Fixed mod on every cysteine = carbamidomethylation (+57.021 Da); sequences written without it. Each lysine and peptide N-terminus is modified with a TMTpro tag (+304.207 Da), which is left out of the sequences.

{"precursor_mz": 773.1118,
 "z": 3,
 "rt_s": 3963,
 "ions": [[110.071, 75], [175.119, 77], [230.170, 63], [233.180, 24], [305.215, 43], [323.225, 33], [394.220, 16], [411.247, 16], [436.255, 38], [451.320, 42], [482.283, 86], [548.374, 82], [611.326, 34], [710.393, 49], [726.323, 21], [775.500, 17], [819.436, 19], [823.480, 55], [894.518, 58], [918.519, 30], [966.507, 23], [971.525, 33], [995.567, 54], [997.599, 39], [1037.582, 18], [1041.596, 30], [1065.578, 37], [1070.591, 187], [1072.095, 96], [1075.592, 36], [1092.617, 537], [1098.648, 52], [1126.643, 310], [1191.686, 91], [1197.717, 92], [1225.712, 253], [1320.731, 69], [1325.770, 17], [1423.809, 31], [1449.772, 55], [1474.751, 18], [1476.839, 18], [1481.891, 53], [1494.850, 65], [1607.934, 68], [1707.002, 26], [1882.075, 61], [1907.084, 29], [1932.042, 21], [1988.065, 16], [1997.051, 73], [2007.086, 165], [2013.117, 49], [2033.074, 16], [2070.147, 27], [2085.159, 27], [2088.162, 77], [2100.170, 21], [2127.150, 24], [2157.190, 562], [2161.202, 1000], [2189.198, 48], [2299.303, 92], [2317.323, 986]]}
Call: MKEEVPTALVEAHVR [0.99]
Modifications: only the fixed ones
Precursor error: +0.6 ppm
Bond coverage: 13 of 14
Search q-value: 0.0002
Residues the ladder does not order: H13-V14
Marked peaks: immonium H 110.071 | y1 175.119 | whole tag 305.215 | y3-NH3 394.220 | y3 411.247 | b1 436.255 | y4 482.283 | y5 611.326 | y6 710.393 | y7 823.480 | y8 894.518 | b11++ 918.519 | y9 995.567 | b3 997.599 | y10-NH3 1075.592 | y10 1092.617 | a4 1098.648 | b4 1126.643 | y11 1191.686 | a5 1197.717 | b5 1225.712 | y12 1320.731 | b7 1423.809 | y13 1449.772 | b8-H2O 1476.839 | b8 1494.850 | b9 1607.934 | b10 1707.002 | y14 1882.075 | b12 1907.084 | parent 2317.323

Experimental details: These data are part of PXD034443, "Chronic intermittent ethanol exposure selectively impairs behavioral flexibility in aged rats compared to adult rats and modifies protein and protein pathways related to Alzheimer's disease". Sampled organism(s): Rattus norvegicus. Cleavage enzyme: trypsin. Instrument used: Q Exactive HF.